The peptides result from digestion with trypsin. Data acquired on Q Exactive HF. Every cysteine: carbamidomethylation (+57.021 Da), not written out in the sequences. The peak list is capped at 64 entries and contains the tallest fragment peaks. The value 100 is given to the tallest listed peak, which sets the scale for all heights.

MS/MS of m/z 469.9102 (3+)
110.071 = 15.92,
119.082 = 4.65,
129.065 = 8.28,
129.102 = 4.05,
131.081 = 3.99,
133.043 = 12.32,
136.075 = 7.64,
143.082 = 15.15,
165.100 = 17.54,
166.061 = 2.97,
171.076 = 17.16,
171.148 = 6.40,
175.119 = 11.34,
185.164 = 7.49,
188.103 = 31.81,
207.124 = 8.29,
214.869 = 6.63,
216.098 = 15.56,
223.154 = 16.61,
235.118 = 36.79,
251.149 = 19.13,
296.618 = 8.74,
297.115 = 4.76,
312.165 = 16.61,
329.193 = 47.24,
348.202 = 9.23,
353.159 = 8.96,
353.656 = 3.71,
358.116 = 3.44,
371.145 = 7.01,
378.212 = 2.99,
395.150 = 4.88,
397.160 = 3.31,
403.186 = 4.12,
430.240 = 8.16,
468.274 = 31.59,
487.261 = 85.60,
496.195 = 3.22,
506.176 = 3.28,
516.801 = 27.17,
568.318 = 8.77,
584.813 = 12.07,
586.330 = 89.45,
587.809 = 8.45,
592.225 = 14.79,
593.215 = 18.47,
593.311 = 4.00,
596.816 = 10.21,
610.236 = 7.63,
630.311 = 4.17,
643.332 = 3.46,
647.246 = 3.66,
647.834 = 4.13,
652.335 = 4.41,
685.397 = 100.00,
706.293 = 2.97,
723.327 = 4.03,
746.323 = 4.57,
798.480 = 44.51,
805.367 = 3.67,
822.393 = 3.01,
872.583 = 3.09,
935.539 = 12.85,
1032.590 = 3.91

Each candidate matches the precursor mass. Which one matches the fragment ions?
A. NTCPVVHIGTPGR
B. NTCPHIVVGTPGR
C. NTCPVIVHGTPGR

B - NTCPHIVVGTPGR. Matched b and y ions stand at 11 for A, 17 for B and 11 for C.

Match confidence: 99%
Peak annotations: 175.119 [y1]; 329.193 [y3]; 165.100 [y3(2+)]; 430.240 [y4]; 487.261 [y5]; 586.330 [y6]; 685.397 [y7]; 798.480 [y8]; 935.539 [y9]; 468.274 [y9(2+)]; 1032.590 [y10]; 516.801 [y10(2+)]; 596.816 [y11(2+)]; 216.098 [b2]; 610.236 [b5]; 723.327 [b6]; 822.393 [b7]; 312.165 [y3-NH3]; 568.318 [y6-H2O]; 587.809 [y11-H2O(2+)]; 358.116 [b3-H2O]; 592.225 [b5-H2O]; 593.215 [b5-NH3]; 296.618 [b5-H2O(2+)]; 706.293 [b6-NH3]; 353.159 [b6-H2O(2+)]; 353.656 [b6-NH3(2+)]; 805.367 [b7-NH3]; 403.186 [b7-NH3(2+)]; 188.103 [a2]; 207.124 [int(PH-CO)]; 223.154 [int(HI-CO)]; 235.118 [int(PH)]; 251.149 [int(HI)]; 348.202 [int(PHI)]; 395.150 [int(CPH)]; 496.195 [int(TCPH)]; 110.071 [immonium H]; 133.043 [immonium C(cam)]